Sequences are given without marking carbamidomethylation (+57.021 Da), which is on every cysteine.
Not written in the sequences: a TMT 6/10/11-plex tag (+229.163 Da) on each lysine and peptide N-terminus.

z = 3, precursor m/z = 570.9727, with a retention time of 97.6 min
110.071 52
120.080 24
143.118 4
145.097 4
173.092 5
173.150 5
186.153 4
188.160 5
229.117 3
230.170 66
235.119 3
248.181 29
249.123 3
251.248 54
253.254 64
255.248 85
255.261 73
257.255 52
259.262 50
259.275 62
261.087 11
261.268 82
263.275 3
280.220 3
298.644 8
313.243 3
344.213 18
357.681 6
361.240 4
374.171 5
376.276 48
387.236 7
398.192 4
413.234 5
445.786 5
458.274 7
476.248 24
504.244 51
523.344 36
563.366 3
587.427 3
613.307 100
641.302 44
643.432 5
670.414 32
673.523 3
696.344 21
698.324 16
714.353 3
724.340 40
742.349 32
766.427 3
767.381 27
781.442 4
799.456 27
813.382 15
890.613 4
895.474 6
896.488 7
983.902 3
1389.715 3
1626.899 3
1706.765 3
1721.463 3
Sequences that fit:
- NCHTAVEFFK [99%]
Mods: only the fixed ones; Formula: C72[13C]8H121N17[15N]2O20S; Calculated monoisotopic mass: 1709.8965 Da; Precursor error: -0.1 ppm; Matched intensity: 45%; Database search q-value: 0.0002; From protein: SEL1 protein (MGAL_10B075634, A0A8B6CM89); Location: 1055-1064; Observed mass: 1709.896 Da; Order not shown by the fragments: none
Peak annotations: y1 +K 376.276; y2 +F 523.344; y3 +F 670.414; y4 +E 799.456; b1 +N 344.213; b2 +C 504.244; b3 +H 641.302; b4 +T 742.349; b5 +A 813.382; y4-H2O 781.442; b4-H2O 724.340; b5-H2O 2+ 398.192; a2 476.248; a3 613.307; a4 714.353; imm(H) 110.071; imm(F) 120.080; whole tag 230.170

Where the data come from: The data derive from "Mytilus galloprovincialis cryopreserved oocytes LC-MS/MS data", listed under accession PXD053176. In terms of species, the sample is from Mytilus galloprovincialis. Sample conditions: material: oocytes; multiplexed conditions: seawater control, DMSO 1.5 M, ethylene glycol 1.5 M, each cryoprotectant with flash freezing or monitored slow freezing; fraction: 6. Proteins were cut into peptides with trypsin. The instrument in this experiment was LTQ Orbitrap Elite.